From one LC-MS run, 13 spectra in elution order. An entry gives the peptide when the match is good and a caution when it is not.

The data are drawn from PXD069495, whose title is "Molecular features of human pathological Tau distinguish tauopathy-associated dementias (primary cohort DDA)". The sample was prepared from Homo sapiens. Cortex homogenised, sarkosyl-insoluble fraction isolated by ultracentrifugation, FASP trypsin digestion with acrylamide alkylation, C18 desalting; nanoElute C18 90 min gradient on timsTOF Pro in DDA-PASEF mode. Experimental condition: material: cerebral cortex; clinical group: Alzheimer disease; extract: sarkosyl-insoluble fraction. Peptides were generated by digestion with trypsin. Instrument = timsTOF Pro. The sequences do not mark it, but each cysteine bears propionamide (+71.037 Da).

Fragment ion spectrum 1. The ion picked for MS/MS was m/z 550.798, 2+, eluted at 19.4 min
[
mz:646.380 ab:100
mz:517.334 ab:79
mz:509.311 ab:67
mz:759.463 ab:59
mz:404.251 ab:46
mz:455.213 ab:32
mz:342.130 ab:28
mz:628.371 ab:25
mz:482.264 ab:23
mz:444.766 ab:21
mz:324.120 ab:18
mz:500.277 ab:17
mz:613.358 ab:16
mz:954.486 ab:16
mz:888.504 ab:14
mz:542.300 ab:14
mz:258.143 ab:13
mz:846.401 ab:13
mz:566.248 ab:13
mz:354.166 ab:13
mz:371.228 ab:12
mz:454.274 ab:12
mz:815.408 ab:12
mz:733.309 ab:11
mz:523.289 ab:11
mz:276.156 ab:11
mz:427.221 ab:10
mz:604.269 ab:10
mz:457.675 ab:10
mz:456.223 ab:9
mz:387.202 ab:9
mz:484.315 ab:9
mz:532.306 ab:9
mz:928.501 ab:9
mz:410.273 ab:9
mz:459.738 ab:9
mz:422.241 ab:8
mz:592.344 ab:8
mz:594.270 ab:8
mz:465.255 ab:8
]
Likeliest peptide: [-18.0106]-ETELELKEK, probability 70%
Fragment annotation:
| m/z | ion |
|---|---|
| 258.143 | y2-H2O+ |
| 276.156 | y2+ |
| 324.120 | b3-H2O+ |
| 342.130 | b3+ |
| 371.228 | y6-H2O++ |
| 404.251 | y3+ |
| 427.221 | a4+ |
| 455.213 | b4+ |
| 484.315 | internal LELK |
| 517.334 | y4+ |
| 566.248 | b5-H2O+ |
| 628.371 | y5-H2O+ |
| 646.380 | y5+ |
| 759.463 | y6+ |
| 888.504 | y7+ |
| 954.486 | b8+ |

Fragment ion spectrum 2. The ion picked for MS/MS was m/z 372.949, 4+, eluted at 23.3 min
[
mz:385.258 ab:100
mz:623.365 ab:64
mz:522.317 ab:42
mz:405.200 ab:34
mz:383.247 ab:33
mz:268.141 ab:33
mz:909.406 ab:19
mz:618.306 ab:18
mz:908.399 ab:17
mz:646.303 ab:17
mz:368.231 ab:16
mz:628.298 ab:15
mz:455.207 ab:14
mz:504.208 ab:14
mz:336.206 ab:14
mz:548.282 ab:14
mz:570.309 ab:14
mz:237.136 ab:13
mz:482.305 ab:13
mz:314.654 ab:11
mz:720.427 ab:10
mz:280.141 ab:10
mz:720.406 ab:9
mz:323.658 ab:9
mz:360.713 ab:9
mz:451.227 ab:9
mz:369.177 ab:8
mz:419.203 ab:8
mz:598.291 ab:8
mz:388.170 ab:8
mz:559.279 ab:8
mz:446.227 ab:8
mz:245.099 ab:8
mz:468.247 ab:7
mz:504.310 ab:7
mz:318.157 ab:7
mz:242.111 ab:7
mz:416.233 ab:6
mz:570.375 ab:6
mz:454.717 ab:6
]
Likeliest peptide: [-18.0106]-ERHPGSFDVVHVK, probability 70%
Fragment annotation:
| m/z | ion |
|---|---|
| 268.141 | b2+ |
| 280.141 | b5++ |
| 314.654 | b6-H2O++ |
| 323.658 | b6++ |
| 336.206 | internal VVH |
| 383.247 | y3+ |
| 388.170 | b3-NH3+ |
| 405.200 | b3+ |
| 451.227 | internal DVVH |
| 482.305 | y4+ |
| 504.208 | internal PGSFD |
| 559.279 | b5+ |
| 628.298 | b6-H2O+ |
| 646.303 | b6+ |
| 908.399 | b8+ |
| 909.406 | b8+ isotope |

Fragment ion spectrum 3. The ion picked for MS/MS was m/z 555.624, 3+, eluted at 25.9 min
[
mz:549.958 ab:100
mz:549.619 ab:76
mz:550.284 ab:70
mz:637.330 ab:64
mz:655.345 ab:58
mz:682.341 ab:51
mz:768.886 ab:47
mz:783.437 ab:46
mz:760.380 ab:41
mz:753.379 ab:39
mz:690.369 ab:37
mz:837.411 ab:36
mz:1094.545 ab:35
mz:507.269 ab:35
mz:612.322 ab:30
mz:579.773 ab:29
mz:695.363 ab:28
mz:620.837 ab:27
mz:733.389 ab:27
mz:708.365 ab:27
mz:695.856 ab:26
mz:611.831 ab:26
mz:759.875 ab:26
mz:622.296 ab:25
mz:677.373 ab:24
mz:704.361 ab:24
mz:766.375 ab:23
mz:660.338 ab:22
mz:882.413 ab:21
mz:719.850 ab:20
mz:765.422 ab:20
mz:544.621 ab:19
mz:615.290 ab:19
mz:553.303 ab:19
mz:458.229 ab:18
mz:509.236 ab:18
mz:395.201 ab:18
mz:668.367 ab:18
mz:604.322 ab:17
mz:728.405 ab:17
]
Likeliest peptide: no reliable match

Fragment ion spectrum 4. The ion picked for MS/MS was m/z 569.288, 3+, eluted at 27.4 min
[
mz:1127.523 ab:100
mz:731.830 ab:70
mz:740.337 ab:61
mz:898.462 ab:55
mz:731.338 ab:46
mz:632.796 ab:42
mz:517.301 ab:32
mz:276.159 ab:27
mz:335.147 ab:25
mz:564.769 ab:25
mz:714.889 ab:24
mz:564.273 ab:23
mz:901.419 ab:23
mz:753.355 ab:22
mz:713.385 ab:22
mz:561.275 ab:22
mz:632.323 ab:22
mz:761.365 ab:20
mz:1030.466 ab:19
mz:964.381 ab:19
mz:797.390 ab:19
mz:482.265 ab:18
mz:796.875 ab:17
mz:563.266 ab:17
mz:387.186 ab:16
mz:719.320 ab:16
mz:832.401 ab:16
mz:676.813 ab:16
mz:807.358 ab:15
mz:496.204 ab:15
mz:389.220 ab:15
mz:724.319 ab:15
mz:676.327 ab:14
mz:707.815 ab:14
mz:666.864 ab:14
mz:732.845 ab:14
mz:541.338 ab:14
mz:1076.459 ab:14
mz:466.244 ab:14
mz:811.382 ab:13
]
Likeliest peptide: none found

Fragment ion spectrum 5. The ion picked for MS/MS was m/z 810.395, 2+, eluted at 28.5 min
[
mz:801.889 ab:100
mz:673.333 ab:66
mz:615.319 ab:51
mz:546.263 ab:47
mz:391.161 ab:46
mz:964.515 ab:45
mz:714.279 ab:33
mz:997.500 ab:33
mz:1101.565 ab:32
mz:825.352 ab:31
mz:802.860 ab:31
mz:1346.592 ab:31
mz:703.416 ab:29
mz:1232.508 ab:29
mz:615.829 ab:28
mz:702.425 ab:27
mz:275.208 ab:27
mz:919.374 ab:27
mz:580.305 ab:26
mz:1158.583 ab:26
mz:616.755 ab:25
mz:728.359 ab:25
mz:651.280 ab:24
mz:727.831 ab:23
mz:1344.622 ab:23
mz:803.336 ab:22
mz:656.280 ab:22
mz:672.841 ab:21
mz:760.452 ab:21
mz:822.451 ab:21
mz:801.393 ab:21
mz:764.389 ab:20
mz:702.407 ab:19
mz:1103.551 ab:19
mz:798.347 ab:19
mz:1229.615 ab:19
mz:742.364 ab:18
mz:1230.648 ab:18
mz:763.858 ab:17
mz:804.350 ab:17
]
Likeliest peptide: FQDAGHFDAENIKK, probability 99%
Fragment annotation:
| m/z | ion |
|---|---|
| 275.208 | y2+ |
| 391.161 | b3+ |
| 615.319 | y11++ |
| 616.755 | b11++ |
| 656.280 | b6+ |
| 672.841 | y12++ |
| 702.407 | y6+ |
| 728.359 | y13-NH3++ |
| 801.393 | p-H2O++ |
| 801.889 | p-NH3++ |
| 803.336 | b7+ |
| 964.515 | y8+ |
| 1101.565 | y9+ |
| 1158.583 | y10+ |
| 1229.615 | y11+ |
| 1232.508 | b11+ |

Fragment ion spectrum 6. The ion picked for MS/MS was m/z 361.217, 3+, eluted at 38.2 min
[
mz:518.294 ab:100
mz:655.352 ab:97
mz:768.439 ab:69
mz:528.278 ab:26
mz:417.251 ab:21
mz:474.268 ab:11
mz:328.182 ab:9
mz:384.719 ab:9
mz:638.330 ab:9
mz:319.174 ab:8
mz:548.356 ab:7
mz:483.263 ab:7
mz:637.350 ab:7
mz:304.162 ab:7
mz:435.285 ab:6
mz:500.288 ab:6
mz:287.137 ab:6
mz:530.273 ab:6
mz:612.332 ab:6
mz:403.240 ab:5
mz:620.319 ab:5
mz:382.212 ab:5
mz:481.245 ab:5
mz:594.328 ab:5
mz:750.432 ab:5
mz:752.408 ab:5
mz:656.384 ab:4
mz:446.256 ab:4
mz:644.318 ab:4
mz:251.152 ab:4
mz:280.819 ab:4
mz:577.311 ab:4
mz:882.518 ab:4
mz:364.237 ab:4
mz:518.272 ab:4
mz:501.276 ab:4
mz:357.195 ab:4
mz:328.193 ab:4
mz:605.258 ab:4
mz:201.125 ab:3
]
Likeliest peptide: VTLLHTLER, probability 99%
Fragment annotation:
| m/z | ion |
|---|---|
| 201.125 | b2+ |
| 251.152 | internal LH |
| 287.137 | y2-NH3+ |
| 304.162 | y2+ |
| 319.174 | y5-H2O++ |
| 328.182 | y5++ |
| 328.193 | y8+++ |
| 364.237 | internal LLH |
| 384.719 | y6++ |
| 417.251 | y3+ |
| 481.245 | internal HTLE |
| 500.288 | y4-H2O+ |
| 501.276 | y4-NH3+ |
| 518.294 | y4+ |
| 637.350 | y5-H2O+ |
| 638.330 | y5-NH3+ |
| 655.352 | y5+ |
| 750.432 | y6-H2O+ |
| 768.439 | y6+ |

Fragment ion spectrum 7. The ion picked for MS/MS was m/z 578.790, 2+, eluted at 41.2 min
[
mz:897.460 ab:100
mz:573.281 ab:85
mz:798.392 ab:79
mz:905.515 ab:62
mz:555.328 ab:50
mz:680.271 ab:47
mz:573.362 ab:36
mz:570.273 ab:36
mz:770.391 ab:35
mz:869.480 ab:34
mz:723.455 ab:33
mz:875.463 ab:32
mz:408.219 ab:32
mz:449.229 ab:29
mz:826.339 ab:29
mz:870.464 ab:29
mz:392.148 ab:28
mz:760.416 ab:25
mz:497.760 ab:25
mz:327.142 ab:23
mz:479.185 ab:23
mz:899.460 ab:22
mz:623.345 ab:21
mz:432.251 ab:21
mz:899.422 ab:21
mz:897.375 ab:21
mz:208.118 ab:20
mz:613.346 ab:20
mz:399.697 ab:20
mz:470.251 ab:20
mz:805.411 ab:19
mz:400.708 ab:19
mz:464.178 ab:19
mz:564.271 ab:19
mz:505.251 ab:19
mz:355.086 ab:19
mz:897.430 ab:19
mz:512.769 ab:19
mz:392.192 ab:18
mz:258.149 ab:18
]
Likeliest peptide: DS[-18.0106]PCQLEALK, probability 20%; or D[-18.0106]SPCQLEALK, probability 20%
The peaks do not settle the modification site.
Fragment annotation (best match):
| m/z | ion |
|---|---|
| 512.769 | y9-NH3++ |
| 570.273 | p-NH3++ |
| 573.362 | y5+ |
| 680.271 | b6-NH3+ |
| 826.339 | b7+ |
| 875.463 | y7+ |
| 897.375 | b8+ |

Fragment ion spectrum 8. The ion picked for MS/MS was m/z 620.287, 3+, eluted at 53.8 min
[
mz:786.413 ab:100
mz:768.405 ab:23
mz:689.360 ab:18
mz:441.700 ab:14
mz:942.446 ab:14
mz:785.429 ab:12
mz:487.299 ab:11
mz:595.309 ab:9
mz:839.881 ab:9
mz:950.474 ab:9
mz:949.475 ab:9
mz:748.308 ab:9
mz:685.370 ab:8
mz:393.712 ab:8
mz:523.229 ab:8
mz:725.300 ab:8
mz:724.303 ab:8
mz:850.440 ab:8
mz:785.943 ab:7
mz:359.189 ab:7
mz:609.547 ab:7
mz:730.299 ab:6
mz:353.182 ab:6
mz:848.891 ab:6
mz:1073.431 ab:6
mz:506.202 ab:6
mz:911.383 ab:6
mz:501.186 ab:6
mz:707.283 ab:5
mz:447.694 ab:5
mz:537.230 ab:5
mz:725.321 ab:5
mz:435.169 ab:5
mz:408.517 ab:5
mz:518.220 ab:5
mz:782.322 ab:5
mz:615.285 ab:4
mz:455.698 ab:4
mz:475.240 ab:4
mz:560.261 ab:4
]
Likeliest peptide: YQT[-18.0106]PDHWYPSDLQAR, probability 20%; or YQTPD[-18.0106]HWYPSDLQAR, probability 15%
The peaks do not settle the modification site.
Fragment annotation (best match):
| m/z | ion |
|---|---|
| 393.712 | y7++ |
| 455.698 | b7++ |
| 475.240 | y8++ |
| 487.299 | y4+ |
| 537.230 | b8++ |
| 689.360 | y6+ |
| 707.283 | b6-NH3+ |
| 724.303 | b6+ |
| 768.405 | y7-H2O+ |
| 786.413 | y7+ |
| 839.881 | y14-NH3++ |
| 949.475 | y8+ |
| 950.474 | y8+ isotope |

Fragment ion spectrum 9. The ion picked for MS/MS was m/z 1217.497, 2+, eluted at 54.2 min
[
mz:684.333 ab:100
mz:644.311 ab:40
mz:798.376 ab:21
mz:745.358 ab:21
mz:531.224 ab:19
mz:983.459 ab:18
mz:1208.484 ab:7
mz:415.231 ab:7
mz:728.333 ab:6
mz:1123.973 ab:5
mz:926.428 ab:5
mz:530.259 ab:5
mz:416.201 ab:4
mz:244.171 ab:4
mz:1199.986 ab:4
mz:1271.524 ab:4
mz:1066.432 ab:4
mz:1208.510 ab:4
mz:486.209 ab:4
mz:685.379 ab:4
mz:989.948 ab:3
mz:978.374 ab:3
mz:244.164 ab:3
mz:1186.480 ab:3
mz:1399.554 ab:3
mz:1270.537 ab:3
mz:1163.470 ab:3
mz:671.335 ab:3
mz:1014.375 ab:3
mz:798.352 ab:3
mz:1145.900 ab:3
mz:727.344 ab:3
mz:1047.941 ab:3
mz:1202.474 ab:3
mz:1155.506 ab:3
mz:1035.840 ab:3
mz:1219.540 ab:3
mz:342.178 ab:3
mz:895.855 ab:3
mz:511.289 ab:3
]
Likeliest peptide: [+43.0058]-M[+15.9949]LNNLTDCEDGDGGANPGDGNPK, probability 35%
Fragment annotation:
| m/z | ion |
|---|---|
| 244.164 | y2+ |
| 342.178 | internal LNN |
| 415.231 | y4+ |
| 530.259 | y5+ |
| 684.333 | y7+ |
| 798.376 | y8+ |
| 926.428 | y10+ |
| 983.459 | y11+ |
| 1155.506 | y13+ |
| 1270.537 | y14+ |

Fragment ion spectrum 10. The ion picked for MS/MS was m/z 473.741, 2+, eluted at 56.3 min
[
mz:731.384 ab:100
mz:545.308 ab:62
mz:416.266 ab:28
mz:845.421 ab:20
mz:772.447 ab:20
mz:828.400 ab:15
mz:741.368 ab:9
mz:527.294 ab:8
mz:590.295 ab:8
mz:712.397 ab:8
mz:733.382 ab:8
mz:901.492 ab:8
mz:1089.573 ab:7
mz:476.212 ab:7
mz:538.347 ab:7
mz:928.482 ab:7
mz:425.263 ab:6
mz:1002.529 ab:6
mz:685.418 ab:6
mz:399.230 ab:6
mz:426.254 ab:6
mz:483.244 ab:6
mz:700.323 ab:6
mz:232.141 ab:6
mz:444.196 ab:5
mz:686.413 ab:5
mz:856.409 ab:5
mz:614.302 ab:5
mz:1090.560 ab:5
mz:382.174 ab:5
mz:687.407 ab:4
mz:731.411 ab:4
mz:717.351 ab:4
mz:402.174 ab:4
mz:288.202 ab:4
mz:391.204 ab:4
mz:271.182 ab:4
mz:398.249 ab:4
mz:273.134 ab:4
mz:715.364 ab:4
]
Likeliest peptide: TNWEQIR, probability 99%
Fragment annotation:
| m/z | ion |
|---|---|
| 288.202 | y2+ |
| 398.249 | y3-H2O+ |
| 399.230 | y3-NH3+ |
| 402.174 | b3+ |
| 416.266 | y3+ |
| 527.294 | y4-H2O+ |
| 545.308 | y4+ |
| 731.384 | y5+ |
| 828.400 | y6-NH3+ |
| 845.421 | y6+ |

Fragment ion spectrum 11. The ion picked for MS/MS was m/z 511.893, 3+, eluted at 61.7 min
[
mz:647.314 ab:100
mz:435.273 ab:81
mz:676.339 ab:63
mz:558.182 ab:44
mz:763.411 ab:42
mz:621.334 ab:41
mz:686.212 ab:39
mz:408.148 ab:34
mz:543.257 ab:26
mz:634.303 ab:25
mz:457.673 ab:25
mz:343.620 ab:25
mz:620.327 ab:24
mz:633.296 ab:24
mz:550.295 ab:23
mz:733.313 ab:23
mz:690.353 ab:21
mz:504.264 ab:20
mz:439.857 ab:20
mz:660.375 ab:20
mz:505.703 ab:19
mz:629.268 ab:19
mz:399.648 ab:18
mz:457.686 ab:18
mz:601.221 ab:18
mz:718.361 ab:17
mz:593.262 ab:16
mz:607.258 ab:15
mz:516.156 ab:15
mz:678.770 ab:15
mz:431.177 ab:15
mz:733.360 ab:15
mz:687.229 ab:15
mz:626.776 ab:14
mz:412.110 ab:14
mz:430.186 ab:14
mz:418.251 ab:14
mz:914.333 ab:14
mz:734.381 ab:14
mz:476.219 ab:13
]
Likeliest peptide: ARFEELNADLFR and an iron(III) ion in place of three protons (+52.911 Da), position not fixed by the fragments, probability 40%
Fragment annotation:
| m/z | ion |
|---|---|
| 418.251 | y3-NH3+ |
| 435.273 | y3+ |
| 504.264 | b4+ |
| 550.295 | y4+ |
| 621.334 | y5+ |
| 686.212 | b5+ |
| 718.361 | y6-NH3+ |

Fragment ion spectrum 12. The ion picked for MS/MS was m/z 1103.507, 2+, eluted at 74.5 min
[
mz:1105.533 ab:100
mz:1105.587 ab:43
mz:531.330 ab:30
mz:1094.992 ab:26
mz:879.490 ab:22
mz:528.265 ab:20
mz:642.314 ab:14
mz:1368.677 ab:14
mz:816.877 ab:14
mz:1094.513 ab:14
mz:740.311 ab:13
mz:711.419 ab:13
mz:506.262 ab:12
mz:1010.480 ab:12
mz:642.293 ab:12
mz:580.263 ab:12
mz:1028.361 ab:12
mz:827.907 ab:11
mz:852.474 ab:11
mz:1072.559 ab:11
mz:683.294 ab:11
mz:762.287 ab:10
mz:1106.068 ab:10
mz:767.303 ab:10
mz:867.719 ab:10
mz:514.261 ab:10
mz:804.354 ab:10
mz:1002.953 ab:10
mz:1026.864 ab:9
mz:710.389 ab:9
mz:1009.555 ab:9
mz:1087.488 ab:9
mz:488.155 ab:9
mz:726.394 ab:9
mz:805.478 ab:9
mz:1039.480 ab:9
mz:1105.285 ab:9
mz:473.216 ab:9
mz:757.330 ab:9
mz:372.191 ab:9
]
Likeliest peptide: WPLMNDEGEDNSSTVSIVGR, probability 75%
Fragment annotation:
| m/z | ion |
|---|---|
| 528.265 | b4+ |
| 531.330 | y5+ |
| 642.314 | b5+ |
| 740.311 | b6-NH3+ |
| 757.330 | b6+ |
| 1010.480 | y19++ |
| 1094.513 | p-H2O++ |
| 1094.992 | p-NH3++ |

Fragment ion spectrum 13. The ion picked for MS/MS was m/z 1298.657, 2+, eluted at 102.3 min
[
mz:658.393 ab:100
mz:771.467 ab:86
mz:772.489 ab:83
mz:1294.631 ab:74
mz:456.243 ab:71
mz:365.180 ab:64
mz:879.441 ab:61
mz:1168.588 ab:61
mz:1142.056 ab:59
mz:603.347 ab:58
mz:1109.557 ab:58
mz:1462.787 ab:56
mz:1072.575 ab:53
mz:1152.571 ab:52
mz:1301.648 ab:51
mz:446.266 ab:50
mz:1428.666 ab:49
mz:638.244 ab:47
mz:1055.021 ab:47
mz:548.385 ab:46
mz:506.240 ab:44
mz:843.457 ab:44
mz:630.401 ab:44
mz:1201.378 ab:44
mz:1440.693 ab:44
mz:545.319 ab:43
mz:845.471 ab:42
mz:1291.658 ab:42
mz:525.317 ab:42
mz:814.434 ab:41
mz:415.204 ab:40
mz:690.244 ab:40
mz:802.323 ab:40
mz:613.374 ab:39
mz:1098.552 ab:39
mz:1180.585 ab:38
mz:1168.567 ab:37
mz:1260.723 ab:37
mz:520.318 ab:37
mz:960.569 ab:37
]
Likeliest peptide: unassigned